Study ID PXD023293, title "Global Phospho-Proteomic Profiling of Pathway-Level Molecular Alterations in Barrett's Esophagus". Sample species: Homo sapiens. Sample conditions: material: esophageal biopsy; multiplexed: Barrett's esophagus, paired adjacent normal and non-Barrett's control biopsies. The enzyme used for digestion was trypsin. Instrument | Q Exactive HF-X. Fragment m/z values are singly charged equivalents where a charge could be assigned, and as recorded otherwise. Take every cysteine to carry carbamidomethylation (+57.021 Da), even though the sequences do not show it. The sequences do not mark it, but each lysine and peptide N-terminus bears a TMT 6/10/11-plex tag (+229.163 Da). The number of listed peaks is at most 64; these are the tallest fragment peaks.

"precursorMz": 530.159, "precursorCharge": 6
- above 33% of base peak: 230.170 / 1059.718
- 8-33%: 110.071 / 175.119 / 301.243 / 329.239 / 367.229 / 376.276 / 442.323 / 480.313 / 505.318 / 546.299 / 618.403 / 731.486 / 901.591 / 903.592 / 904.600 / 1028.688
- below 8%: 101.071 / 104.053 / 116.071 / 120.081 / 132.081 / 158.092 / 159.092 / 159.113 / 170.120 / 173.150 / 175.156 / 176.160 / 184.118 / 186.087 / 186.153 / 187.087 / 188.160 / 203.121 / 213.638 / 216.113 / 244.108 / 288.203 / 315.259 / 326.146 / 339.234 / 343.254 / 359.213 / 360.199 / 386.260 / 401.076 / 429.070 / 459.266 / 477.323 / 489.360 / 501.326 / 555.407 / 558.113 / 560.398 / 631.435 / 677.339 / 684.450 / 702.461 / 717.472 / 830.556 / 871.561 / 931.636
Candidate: HLLDDNGQDKPVKPPTKK
How sure: 90%
Calculated monoisotopic mass: 3174.9103 Da
Matched intensity: 32%
Cleavages seen: 5 of 17
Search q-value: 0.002
Source protein: Calpastatin (CAST, P20810)
Location: 620-637
Neutral mass: 3174.910 Da
Matched peaks: 230.170 intact tag, 367.229 b1, 376.276 y1, 110.071 imm(H), 1028.688 y5, 480.313 b2, 339.234 a1, 101.071 imm(Q), 931.636 y4, 184.118 b1^2+